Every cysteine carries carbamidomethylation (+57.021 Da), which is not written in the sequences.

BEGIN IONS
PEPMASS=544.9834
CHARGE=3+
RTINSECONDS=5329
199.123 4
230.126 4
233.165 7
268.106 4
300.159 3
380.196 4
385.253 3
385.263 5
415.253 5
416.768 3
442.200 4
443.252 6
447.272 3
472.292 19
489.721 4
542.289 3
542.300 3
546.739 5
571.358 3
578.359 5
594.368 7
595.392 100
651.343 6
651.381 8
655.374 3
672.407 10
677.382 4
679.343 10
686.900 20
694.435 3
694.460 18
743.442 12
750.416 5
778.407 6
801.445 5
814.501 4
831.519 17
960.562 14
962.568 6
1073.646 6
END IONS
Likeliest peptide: FLADIIEHVPLPLR [0.90]
PTMs: none; Calculated monoisotopic mass: 1631.9399 Da; Bond coverage: 9 of 13; Measured neutral mass: 1631.928 Da; Residues whose order the peaks leave open: D4-I5, P10-L11, P12-R14
Fragment annotation: 233.165 a2, 385.253 y3, 447.272 internal HVPL, 542.300 b5-H2O, 595.392 y5, 651.381 y11²⁺, 686.900 y12²⁺, 694.460 y6, 743.442 y13²⁺, 831.519 y7, 960.562 y8, 1073.646 y9

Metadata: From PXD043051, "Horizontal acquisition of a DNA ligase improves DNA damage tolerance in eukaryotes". Taxonomy: Adineta vaga. Recorded for this sample: material: whole animal soluble protein extract. Protein cleavage by trypsin. The instrument in this experiment was timsTOF Pro.